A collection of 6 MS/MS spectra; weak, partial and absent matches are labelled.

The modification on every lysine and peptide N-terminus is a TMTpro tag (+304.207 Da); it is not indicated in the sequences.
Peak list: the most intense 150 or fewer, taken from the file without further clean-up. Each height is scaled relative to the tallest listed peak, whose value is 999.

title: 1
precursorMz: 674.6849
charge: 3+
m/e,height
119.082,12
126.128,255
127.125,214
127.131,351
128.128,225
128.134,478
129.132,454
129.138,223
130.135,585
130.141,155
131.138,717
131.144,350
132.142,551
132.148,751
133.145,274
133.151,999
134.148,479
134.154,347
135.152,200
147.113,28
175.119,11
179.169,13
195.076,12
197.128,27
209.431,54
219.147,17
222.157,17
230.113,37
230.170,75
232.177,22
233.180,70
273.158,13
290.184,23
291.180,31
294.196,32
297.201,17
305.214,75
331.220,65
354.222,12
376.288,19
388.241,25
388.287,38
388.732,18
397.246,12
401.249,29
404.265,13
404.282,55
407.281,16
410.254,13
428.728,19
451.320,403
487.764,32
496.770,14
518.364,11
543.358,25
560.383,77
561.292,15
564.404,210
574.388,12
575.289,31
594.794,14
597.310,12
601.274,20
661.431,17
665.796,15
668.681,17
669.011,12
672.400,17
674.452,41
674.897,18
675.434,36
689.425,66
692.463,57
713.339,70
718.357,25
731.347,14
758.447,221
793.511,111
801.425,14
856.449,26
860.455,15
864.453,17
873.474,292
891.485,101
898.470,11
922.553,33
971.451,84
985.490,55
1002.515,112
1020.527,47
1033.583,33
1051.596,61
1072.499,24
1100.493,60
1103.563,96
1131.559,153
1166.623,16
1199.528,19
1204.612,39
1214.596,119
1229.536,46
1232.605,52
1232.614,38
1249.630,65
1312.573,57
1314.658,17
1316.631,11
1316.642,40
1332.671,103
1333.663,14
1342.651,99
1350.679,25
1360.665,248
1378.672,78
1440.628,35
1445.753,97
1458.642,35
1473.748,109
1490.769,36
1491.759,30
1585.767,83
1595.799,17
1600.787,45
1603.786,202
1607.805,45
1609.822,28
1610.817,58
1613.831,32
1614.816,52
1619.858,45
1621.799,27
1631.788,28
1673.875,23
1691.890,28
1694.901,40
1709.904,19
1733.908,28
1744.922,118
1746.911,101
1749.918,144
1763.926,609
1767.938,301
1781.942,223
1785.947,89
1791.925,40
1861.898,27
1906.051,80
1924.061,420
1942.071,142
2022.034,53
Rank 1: VRES(+79.97)DEETQIK [firm]
Calculated monoisotopic mass: 2021.0327 Da; Cleavages seen: 10 of 10; Taxon: Homo sapiens
Peaks accounted for: reporter ion at 133.151 | reporter ion at 132.148 | reporter ion at 131.138 | reporter ion at 130.135 | reporter ion at 132.142 | reporter ion at 134.148 | reporter ion at 128.134 | reporter ion at 129.132 | y1 at 451.320 | reporter ion at 127.131 | reporter ion at 131.144 | reporter ion at 134.154 | b5-98 at 873.474 | reporter ion at 133.145 | reporter ion at 126.128 | b9-98 at 1360.665 | reporter ion at 128.128 | reporter ion at 129.138 | b4-98 at 758.447 | reporter ion at 127.125 | y2 at 564.404 | reporter ion at 135.152 | reporter ion at 130.141 | b7-98 at 1131.559 | b6-98 at 1002.515 | y4 at 793.511 | b10-98 at 1473.748 | b5 at 971.451 | b2 at 560.383 | intact tag at 305.214 | b3 at 689.425 | y6 at 1051.596 | b6 at 1100.493 | b8-18 at 1312.573 | y3 at 692.463 | b1 at 404.282 | prec at 2022.034 | b8-98 at 1232.605 | b7 at 1229.536 | y3-18 at 674.452 | b9-18 at 1440.628 | b9 at 1458.642 | y6-18 at 1033.583 | y5 at 922.553 | b2-17 at 543.358 | a6 at 1072.499 | a1 at 376.288 | a3 at 661.431 | prec-18^3+ at 668.681 | b3-17 at 672.400 | y7 at 1166.623 | b8^2+ at 665.796 | prec-18^3+ isotope at 669.011

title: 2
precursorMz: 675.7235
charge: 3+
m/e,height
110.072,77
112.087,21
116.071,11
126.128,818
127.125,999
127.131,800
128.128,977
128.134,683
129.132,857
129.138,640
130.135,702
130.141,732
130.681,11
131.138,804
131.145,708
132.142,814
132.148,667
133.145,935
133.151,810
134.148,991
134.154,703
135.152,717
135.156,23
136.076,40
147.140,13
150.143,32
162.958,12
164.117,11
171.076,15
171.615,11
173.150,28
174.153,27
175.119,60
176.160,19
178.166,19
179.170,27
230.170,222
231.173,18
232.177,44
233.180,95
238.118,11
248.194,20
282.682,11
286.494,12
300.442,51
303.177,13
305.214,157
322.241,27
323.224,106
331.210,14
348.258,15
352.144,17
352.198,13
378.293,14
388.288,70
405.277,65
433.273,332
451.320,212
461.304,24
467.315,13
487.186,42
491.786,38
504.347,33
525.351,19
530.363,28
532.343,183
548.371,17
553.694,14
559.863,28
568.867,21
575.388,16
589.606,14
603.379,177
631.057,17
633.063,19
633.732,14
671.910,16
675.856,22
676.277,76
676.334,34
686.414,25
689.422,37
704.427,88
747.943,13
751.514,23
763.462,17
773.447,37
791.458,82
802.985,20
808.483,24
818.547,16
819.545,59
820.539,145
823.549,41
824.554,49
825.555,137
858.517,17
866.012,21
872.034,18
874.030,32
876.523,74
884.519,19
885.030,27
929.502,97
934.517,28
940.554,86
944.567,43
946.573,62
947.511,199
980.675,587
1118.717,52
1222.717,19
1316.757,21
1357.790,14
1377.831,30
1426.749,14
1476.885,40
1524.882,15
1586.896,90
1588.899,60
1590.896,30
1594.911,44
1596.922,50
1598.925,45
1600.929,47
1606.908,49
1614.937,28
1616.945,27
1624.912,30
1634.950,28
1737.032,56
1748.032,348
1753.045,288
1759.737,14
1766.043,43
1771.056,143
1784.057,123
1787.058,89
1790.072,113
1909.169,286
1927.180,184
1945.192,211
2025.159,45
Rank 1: QVATSSS(+79.97)PKK [firm]
Calculated monoisotopic mass: 2024.1489 Da; Cleavages seen: 7 of 9; Taxon: Homo sapiens
Peaks accounted for: reporter ion at 127.125 | reporter ion at 134.148 | reporter ion at 128.128 | reporter ion at 133.145 | reporter ion at 129.132 | reporter ion at 126.128 | reporter ion at 132.142 | reporter ion at 133.151 | reporter ion at 131.138 | reporter ion at 127.131 | reporter ion at 130.141 | reporter ion at 135.152 | reporter ion at 131.145 | reporter ion at 134.154 | reporter ion at 130.135 | reporter ion at 128.134 | reporter ion at 132.148 | reporter ion at 129.138 | y3 at 980.675 | b1 at 433.273 | y1 at 451.320 | b7-98 at 947.511 | b2 at 532.343 | b3 at 603.379 | intact tag at 305.214 | b4 at 704.427 | b5 at 791.458 | a1 at 405.277 | prec at 2025.159 | b5-18 at 773.447 | a2 at 504.347 | b4-18 at 686.414 | reporter ion at 135.156 | y5-98^2+ at 568.867 | y4-98^2+ at 525.351 | a5 at 763.462 | a3 at 575.388

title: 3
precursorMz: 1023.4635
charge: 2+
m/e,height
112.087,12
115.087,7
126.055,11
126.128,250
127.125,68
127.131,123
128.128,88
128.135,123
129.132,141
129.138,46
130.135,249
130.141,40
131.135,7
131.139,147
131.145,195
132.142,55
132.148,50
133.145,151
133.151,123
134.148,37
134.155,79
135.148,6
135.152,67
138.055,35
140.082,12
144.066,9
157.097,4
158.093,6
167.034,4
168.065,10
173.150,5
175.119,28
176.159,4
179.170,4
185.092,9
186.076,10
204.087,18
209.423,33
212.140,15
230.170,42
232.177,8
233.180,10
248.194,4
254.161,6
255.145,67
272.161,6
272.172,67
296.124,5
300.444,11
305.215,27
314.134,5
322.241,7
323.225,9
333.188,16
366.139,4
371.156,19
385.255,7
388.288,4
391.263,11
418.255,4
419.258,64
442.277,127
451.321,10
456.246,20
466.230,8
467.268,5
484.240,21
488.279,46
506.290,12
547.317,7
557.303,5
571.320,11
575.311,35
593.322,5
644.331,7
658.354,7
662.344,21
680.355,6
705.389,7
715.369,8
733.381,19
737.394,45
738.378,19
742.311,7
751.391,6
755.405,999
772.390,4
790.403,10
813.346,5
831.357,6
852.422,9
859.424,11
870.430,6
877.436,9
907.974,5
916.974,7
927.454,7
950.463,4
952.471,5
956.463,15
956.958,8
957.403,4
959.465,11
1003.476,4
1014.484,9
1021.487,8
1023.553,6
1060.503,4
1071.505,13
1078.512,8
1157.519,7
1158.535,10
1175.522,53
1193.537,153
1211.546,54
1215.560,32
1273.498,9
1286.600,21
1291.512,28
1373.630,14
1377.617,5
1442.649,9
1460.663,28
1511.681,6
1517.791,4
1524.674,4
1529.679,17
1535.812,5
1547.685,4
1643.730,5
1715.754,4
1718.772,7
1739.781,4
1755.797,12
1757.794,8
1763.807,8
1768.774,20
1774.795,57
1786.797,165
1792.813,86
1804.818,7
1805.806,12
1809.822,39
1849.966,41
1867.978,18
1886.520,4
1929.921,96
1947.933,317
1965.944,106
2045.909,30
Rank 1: NS(+79.97)SSAGSGSGDPSEGLPR [tentative]; or NSS(+79.97)SAGSGSGDPSEGLPR [speculative]
Taxon: Homo sapiens
Peaks accounted for for the first candidate: y7 at 755.405 | reporter ion at 126.128 | reporter ion at 130.135 | reporter ion at 131.145 | b11-98 at 1193.537 | reporter ion at 133.145 | reporter ion at 131.139 | reporter ion at 129.132 | y4 at 442.277 | reporter ion at 127.131 | reporter ion at 133.151 | reporter ion at 128.135 | reporter ion at 128.128 | reporter ion at 134.155 | reporter ion at 127.125 | reporter ion at 135.152 | y2-17 at 255.145 | y2 at 272.172 | b1 at 419.258 | reporter ion at 132.142 | reporter ion at 132.148 | b2-98 at 488.279 | reporter ion at 129.138 | y7-18 at 737.394 | reporter ion at 130.141 | reporter ion at 134.148 | b3-98 at 575.311 | y13 at 1215.560 | prec at 2045.909 | y1 at 175.119 | b11 at 1291.512 | y16 at 1460.663 | intact tag at 305.215 | y14 at 1286.600 | int PSEGL at 484.240 | b4-98 at 662.344 | int PSEG at 371.156 | y7-17 at 738.378 | b5-98 at 733.381 | y17-98 at 1529.679 | y15 at 1373.630 | y11 at 1071.505 | R-17 immonium at 112.087 | y5 at 571.320 | a1 at 391.263 | y12 at 1158.535 | b6-98 at 790.403 | int PS at 185.092 | y16-18 at 1442.649 | y8-18 at 852.422 | b11-18 at 1273.498 | b7-98 at 877.436 | y10 at 1014.484 | b9-98 at 1021.487 | b10-98 at 1078.512 | reporter ion at 131.135 | y3 at 385.255 | y9 at 927.454 | b4-18 at 742.311 | y6 at 658.354 | y2-18 at 254.161 | y1-17 at 158.093 | reporter ion at 135.148 | b5 at 831.357 | y8 at 870.430 | int PSE-18 at 296.124 | int PSE at 314.134 | b5-18 at 813.346 | b13-98 at 1377.617 | b7-18 at 957.403 | int PS-28 at 157.097

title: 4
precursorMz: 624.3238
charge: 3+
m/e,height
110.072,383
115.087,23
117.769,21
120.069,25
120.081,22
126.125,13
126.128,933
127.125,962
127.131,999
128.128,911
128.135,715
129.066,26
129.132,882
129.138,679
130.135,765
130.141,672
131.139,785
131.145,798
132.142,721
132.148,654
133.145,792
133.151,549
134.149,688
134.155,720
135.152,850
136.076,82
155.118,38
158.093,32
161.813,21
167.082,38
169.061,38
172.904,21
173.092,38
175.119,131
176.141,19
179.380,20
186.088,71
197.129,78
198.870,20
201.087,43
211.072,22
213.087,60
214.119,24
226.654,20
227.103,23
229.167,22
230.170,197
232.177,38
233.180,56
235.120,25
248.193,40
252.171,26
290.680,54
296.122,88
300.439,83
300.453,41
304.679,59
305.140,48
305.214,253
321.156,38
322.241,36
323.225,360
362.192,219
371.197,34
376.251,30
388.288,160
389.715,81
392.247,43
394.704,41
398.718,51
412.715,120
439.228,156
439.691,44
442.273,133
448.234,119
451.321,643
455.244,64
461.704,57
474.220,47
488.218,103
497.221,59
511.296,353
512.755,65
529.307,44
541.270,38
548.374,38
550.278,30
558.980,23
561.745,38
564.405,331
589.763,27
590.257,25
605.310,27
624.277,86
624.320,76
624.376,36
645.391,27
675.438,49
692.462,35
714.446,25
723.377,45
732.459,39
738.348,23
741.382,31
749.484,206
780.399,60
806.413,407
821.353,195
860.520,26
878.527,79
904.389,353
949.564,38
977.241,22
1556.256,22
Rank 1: HS(+79.97)PDTAEGQLK [firm]
Calculated monoisotopic mass: 1869.9483 Da; Cleavages seen: 9 of 10; Taxon: Homo sapiens
Peaks accounted for: reporter ion at 127.131 | reporter ion at 127.125 | reporter ion at 126.128 | reporter ion at 128.128 | reporter ion at 129.132 | reporter ion at 135.152 | reporter ion at 131.145 | reporter ion at 133.145 | reporter ion at 131.139 | reporter ion at 130.135 | reporter ion at 132.142 | reporter ion at 134.155 | reporter ion at 128.135 | reporter ion at 134.149 | reporter ion at 129.138 | reporter ion at 130.141 | reporter ion at 132.148 | y1 at 451.321 | reporter ion at 133.151 | H immonium at 110.072 | b2-98 at 511.296 | b5-18 at 904.389 | y2 at 564.405 | intact tag at 305.214 | b4-98^2+ at 362.192 | y4 at 749.484 | b4 at 821.353 | b1 at 442.273 | b5-98^2+ at 412.715 | b6-98^2+ at 448.234 | b6-18^2+ at 488.218 | y5 at 878.527 | prec^3+ at 624.320 | int GQ at 186.088 | b7-98^2+ at 512.755 | int PD at 213.087 | b3-98^2+ at 304.679 | b6^2+ at 497.221 | b5^2+ at 461.704 | y3-17 at 675.438 | b2^2+ at 305.140 | b4-98 at 723.377 | int AE at 201.087 | y4-17 at 732.459 | b8-98^2+ at 541.270 | b7^2+ at 561.745 | y6 at 949.564 | int TA at 173.092 | y3 at 692.462 | int GQ-28 at 158.093 | y5-18 at 860.520 | b8^2+ at 590.257 | reporter ion at 126.125

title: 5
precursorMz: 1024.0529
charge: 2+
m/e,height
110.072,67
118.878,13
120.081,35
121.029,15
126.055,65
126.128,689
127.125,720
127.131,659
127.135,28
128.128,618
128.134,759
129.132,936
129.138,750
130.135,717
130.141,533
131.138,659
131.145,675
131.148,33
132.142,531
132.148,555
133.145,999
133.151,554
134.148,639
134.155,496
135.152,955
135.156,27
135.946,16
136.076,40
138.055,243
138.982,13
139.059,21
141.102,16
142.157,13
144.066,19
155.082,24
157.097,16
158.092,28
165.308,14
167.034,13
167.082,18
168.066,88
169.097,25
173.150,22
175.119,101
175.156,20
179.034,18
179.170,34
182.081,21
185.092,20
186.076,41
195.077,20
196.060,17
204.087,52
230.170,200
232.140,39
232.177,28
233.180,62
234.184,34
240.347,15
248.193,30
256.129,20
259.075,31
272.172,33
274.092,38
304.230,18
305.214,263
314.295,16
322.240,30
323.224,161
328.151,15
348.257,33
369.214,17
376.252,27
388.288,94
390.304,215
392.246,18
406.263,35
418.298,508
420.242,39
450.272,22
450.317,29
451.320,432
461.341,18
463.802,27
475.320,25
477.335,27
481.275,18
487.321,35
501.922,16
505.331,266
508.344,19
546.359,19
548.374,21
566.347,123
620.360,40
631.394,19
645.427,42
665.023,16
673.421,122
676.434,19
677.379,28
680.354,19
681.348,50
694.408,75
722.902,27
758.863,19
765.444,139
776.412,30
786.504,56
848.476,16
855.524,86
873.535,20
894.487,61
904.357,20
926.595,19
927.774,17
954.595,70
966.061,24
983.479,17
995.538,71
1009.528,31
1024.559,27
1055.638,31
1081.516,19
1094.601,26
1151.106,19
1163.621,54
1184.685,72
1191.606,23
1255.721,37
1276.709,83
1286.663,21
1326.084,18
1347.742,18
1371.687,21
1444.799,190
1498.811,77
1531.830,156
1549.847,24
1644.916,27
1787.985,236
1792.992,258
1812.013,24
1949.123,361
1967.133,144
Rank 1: ISPALS(+79.97)VTEAQDK [firm]
Calculated monoisotopic mass: 2046.0895 Da; Cleavages seen: 11 of 12; Taxon: Homo sapiens
Peaks accounted for: reporter ion at 133.145 | reporter ion at 135.152 | reporter ion at 129.132 | reporter ion at 128.134 | reporter ion at 129.138 | reporter ion at 127.125 | reporter ion at 130.135 | reporter ion at 126.128 | reporter ion at 131.145 | reporter ion at 131.138 | reporter ion at 127.131 | reporter ion at 134.148 | reporter ion at 128.128 | reporter ion at 132.148 | reporter ion at 133.151 | reporter ion at 130.141 | reporter ion at 132.142 | b1 at 418.298 | reporter ion at 134.155 | y1 at 451.320 | b2 at 505.331 | intact tag at 305.214 | a1 at 390.304 | y11-98 at 1444.799 | y12-98 at 1531.830 | y4 at 765.444 | y2 at 566.347 | b4 at 673.421 | b6-98 at 855.524 | y9-98 at 1276.709 | b12-98 at 1498.811 | y3 at 694.408 | b9-98 at 1184.685 | y6 at 995.538 | b7-98 at 954.595 | y5 at 894.487 | b5 at 786.504 | y8-98 at 1163.621 | a4 at 645.427 | b10-98 at 1255.721 | b2-18 at 487.321 | reporter ion at 131.148 | b8-98 at 1055.638 | y3-17 at 677.379 | reporter ion at 127.135 | y11-98^2+ at 722.902 | reporter ion at 135.156 | a2 at 477.335 | y7 at 1094.601 | int PA at 169.097 | int SPA at 256.129 | int SP at 185.092 | y10-98 at 1347.742 | int SP-18 at 167.082 | int SPAL at 369.214 | int PA-28 at 141.102 | int SP-28 at 157.097

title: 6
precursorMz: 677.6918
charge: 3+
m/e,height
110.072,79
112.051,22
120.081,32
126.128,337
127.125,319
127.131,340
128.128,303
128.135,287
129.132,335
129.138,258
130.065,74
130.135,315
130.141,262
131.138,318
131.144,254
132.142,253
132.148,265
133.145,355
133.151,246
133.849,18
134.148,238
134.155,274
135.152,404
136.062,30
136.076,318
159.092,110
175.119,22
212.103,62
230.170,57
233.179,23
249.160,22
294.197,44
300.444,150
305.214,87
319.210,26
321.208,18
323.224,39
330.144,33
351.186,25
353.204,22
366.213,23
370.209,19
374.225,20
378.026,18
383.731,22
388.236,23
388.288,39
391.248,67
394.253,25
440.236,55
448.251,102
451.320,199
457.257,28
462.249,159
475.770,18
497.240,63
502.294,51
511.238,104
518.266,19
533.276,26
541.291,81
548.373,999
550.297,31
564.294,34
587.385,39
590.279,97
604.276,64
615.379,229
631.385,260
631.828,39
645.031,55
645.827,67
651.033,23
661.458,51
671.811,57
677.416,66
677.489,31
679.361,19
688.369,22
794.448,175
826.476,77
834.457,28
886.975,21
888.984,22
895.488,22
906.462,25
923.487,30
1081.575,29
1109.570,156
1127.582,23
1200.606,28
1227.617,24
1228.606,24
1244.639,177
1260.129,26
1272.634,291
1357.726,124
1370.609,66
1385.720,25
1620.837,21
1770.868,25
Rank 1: RTS(+79.97)YEWYIPK [fair]; or RT(+79.97)SYEWYIPK [speculative]
Taxon: Homo sapiens
Peaks accounted for for the first candidate: y2 at 548.373 | reporter ion at 135.152 | reporter ion at 133.145 | reporter ion at 127.131 | reporter ion at 126.128 | reporter ion at 129.132 | reporter ion at 127.125 | reporter ion at 131.138 | Y immonium at 136.076 | reporter ion at 130.135 | reporter ion at 128.128 | b7-98 at 1272.634 | reporter ion at 128.135 | reporter ion at 134.155 | reporter ion at 132.148 | reporter ion at 130.141 | b3-98 at 631.385 | reporter ion at 129.138 | reporter ion at 131.144 | reporter ion at 132.142 | reporter ion at 133.151 | reporter ion at 134.148 | y1 at 451.320 | b4-98 at 794.448 | b5-98^2+ at 462.249 | b6-98 at 1109.570 | W immonium at 159.092 | b5^2+ at 511.238 | intact tag at 305.214 | b7 at 1370.609 | b6^2+ at 604.276 | prec-98^3+ at 645.031 | y3 at 661.458 | b5-98 at 923.487 | b8-98 at 1385.720

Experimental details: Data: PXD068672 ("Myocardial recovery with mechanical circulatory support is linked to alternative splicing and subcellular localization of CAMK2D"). Species of origin: Homo sapiens. The study looks for molecular signatures of myocardial recovery after left ventricular assist device (LVAD) support in heart failure. Paired pre- and post-LVAD left ventricular samples from responders and non-responders, plus non-failing control hearts, were profiled by TMTpro quantitative proteomics and phosphoproteomics. Proteins were cut into peptides with trypsin. The instrument was Q Exactive HF-X. Fragments with a clear isotope pattern were recalculated as singly charged ions.